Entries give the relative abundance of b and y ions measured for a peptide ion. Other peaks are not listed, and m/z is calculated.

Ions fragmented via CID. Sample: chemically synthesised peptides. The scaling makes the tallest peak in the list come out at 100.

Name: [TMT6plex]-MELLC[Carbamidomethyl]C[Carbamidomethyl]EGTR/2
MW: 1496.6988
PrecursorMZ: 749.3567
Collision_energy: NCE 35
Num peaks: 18
276.167 2 y2
333.188 58 y3
361.211 27 b1
448.192 2 y7++
462.231 24 y4
490.253 79 b2
603.337 64 b3
622.261 17 y5
716.421 100 b4
782.292 42 y6
876.452 38 b5
895.376 46 y7
1008.460 78 y8
1036.483 19 b6
1137.503 62 y9
1165.525 67 b7
1222.547 11 b8
1323.594 19 b9

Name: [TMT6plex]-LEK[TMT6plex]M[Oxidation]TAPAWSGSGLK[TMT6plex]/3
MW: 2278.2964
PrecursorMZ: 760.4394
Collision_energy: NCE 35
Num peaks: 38
343.254 8 b1
376.276 38 y1
389.237 3 y6++
415.281 11 b3++
472.297 13 b2
482.277 4 y7++
488.799 6 b4++
489.360 18 y2
517.795 7 y8++
539.323 32 b5++
546.381 35 y3
566.322 34 y9++
574.841 76 b6++
601.840 7 y10++
623.367 10 b7++
633.413 34 y4
658.886 76 b8++
690.435 84 y5
725.882 2 y12++
751.926 10 b9++
777.467 95 y6
795.442 40 b10++
823.952 11 b11++
829.555 5 b3
867.468 23 b12++
895.979 16 b13++
904.511 14 y13++
952.521 26 b14++
963.546 56 y7
969.032 7 y14++
976.590 3 b4
1034.583 13 y8
1077.638 4 b5
1131.636 100 y9
1148.675 25 b6
1202.673 11 y10
1303.721 3 y11
1316.765 3 b8

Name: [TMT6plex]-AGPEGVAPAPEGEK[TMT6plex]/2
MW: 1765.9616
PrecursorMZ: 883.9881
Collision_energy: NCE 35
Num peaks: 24
301.207 6 b1
358.229 6 b2
376.276 21 y1
505.318 2 y2
562.340 29 y3
584.324 27 b4
641.346 23 b5
691.382 12 y4
733.888 6 y13++
740.414 60 b6
788.435 67 y5
811.451 73 b7
859.472 27 y6
908.504 4 b8
956.525 100 y7
979.541 31 b9
1027.562 58 y8
1126.631 10 y9
1183.652 29 y10
1205.636 19 b11
1262.658 2 b12
1391.700 12 b13
1409.747 8 y12
1466.769 10 y13

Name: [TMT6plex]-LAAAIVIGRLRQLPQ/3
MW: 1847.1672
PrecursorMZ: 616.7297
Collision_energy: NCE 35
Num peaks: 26
244.129 67 y2
343.254 15 b1
357.213 6 y3
414.291 12 b2
455.783 30 y7++
484.293 9 y8++
485.272 21 y4
540.835 9 y9++
547.866 24 b9++
556.366 70 b4
590.370 9 y10++
604.408 12 b10++
641.373 15 y5
646.912 6 y11++
669.450 88 b5
682.459 48 b11++
717.949 27 y13++
746.488 12 b12++
753.467 100 y14++
754.457 42 y6
768.518 58 b6
803.030 9 b13++
851.556 6 b14++
881.602 9 b7
938.624 3 b8
967.580 3 y8

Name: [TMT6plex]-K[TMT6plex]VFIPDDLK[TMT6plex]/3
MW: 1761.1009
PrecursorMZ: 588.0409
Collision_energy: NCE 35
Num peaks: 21
294.218 5 b1++
343.752 13 b2++
376.276 10 y1
408.737 17 y5++
417.286 100 b3++
465.279 2 y6++
473.828 90 b4++
489.360 31 y2
522.354 3 b5++
579.868 27 b6++
604.387 23 y3
637.381 46 b7++
686.497 2 b2
693.924 4 b8++
719.414 8 y4
816.466 77 y5
833.565 6 b3
929.551 5 y6
946.649 14 b4
1076.619 2 y7
1175.687 1 y8

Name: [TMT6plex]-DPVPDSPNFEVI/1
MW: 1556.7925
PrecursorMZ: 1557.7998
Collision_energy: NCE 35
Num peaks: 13
442.250 2 b2
541.318 22 b3
718.377 6 y6
753.398 100 b5
805.409 6 y7
840.430 26 b6
1017.489 39 y9
1051.526 8 b8
1116.557 1 y10
1198.594 16 b9
1213.610 35 y11
1327.637 61 b10
1426.705 61 b11

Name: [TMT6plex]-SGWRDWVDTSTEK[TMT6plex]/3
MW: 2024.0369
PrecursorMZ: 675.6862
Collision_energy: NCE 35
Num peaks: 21
358.706 4 b4++
376.276 10 y1
416.219 28 b5++
505.318 6 y2
509.259 4 b6++
558.793 6 b7++
560.303 3 b3
606.366 7 y3
616.307 100 b8++
693.398 7 y4
710.346 4 b10++
733.378 1 y10++
760.870 3 b11++
794.446 50 y5
825.391 6 b12++
831.431 3 b5
854.928 5 y12++
909.473 7 y6
1008.541 2 y7
1194.620 6 y8
1231.606 2 b8

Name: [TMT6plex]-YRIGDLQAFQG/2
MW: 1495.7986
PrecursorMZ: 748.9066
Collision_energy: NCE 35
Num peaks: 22
351.166 4 y3
393.234 3 b1
417.737 42 b5++
422.203 2 y4
474.279 6 b6++
538.309 47 b7++
549.335 7 b2
550.262 3 y5
573.827 67 b8++
647.361 64 b9++
662.419 3 b3
663.346 12 y6
711.391 100 b10++
719.440 3 b4
834.467 80 b5
835.394 23 y8
947.551 9 b6
948.479 5 y9
1075.610 21 b7
1104.580 5 y10
1146.647 26 b8
1293.715 25 b9

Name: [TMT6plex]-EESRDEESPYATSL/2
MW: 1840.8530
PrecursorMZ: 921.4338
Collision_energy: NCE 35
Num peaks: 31
359.213 11 b1
391.219 3 y4
488.255 23 b2
552.754 7 b7++
554.282 2 y5
575.287 3 b3
596.270 13 b8++
634.294 7 y11++
644.796 11 b9++
651.335 19 y6
677.810 8 y12++
726.328 63 b10++
731.389 16 b4
738.367 16 y7
742.331 10 y13++
761.847 38 b11++
812.370 100 b12++
846.415 94 b5
855.886 69 b13++
867.409 12 y8
975.458 15 b6
996.452 5 y9
1104.501 38 b7
1111.479 2 y10
1191.533 22 b8
1267.580 3 y11
1354.612 14 y12
1451.649 5 b10
1483.655 3 y13
1522.686 6 b11
1623.734 4 b12

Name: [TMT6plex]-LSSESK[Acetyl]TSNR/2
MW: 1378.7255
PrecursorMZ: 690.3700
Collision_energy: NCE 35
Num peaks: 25
289.162 3 y2
324.177 2 y5++
343.254 37 b1
376.194 13 y3
430.286 15 b2
432.215 2 y7++
452.253 2 b6++
475.731 2 y8++
477.242 11 y4
502.777 8 b7++
517.318 13 b3
519.247 3 y9++
546.293 4 b8++
603.314 6 b9++
646.361 73 b4
647.347 29 y5
733.393 21 b5
734.379 75 y6
863.422 14 y7
903.498 42 b6
950.454 30 y8
1004.546 28 b7
1037.486 100 y9
1091.578 9 b8
1205.621 28 b9

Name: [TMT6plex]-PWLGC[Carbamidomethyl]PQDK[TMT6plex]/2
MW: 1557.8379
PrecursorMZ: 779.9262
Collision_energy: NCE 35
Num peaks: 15
376.276 87 y1
491.303 11 y2
513.302 46 b2
619.361 3 y3
626.386 57 b3
683.408 28 b4
716.414 82 y4
843.438 52 b5
876.445 20 y5
933.466 92 y6
940.491 1 b6
1046.550 33 y7
1068.550 9 b7
1183.577 100 b8
1232.630 9 y8

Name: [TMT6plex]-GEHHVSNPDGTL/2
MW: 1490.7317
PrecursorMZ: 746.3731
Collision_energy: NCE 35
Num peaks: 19
416.234 8 b2
438.730 2 b6++
495.751 17 b7++
502.251 48 y5
544.278 10 b8++
553.293 19 b3
601.791 100 b9++
603.281 1 y11++
616.294 13 y6
630.302 19 b10++
680.826 29 b11++
690.352 29 b4
703.326 16 y7
789.421 38 b5
802.394 6 y8
876.453 9 b6
939.453 9 y9
990.495 59 b7
1076.512 4 y10

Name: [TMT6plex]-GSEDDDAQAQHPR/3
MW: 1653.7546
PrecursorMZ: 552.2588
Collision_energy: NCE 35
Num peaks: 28
175.119 11 y1
205.119 7 y3++
272.172 77 y2
287.192 5 b1
304.667 10 y5++
368.696 10 y6++
374.224 5 b2
404.215 61 y7++
409.231 61 y3
461.728 32 y8++
503.266 27 b3
519.242 23 y9++
537.289 51 y4
576.755 8 y10++
608.326 78 y5
618.293 30 b4
684.792 1 y12++
692.302 85 b11++
733.320 33 b5
736.385 37 y6
740.829 5 b12++
807.422 6 y7
848.347 100 b6
919.384 39 b7
922.449 4 y8
1047.443 14 b8
1118.480 7 b9
1246.538 14 b10